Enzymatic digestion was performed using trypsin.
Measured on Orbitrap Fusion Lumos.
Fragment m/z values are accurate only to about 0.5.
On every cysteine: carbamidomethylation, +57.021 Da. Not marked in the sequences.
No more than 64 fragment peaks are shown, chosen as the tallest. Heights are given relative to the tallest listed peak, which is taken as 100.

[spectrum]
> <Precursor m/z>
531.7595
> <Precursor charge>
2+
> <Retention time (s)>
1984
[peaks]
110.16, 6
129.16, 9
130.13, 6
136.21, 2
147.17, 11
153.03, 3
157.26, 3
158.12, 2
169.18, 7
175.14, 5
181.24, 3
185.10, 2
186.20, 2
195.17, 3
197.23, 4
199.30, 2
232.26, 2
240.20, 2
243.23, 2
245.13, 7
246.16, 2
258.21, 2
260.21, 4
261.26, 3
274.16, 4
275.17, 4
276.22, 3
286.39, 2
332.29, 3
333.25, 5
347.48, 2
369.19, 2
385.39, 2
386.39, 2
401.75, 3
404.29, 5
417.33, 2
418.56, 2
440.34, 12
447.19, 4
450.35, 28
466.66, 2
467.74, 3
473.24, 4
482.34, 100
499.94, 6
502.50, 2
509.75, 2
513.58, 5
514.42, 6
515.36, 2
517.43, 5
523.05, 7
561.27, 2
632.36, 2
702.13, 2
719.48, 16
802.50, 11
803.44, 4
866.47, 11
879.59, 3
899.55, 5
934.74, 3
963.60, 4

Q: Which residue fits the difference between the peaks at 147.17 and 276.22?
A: A difference of 129.05 is observed; it matches glutamate (E), residue mass 129.04.

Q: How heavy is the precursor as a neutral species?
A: Mass (neutral) 1061.504 Da, computed as (m/z − 1.00728) × 2.

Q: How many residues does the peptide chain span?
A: The peptide has 10 residues.

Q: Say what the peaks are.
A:
ion	m/z
y1 +K	147.17
y2 +E	276.22
y3 +G	333.25
y4 +A	404.29
y5 +L	517.43
y6 +D	632.36
y7 +S	719.48
y8 +M(ox)	866.47
y9 +P	963.60
y9 2+	482.34
b2 +VP	197.23
y1-H2O	129.16
a2	169.18

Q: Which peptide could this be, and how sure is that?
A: VPM(ox)SDLAGEK
P(correct): 0.99

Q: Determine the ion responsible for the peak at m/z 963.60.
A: Assignment for m/z 963.60: y9, i.e. the last 9 residues (PMSDLAGEK), charge 1+.

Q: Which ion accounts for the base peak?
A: The peak at m/z 482.34 is assigned to y9 2+, which represents the last 9 residues (PMSDLAGEK), charge 2+.

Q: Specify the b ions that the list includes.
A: b2.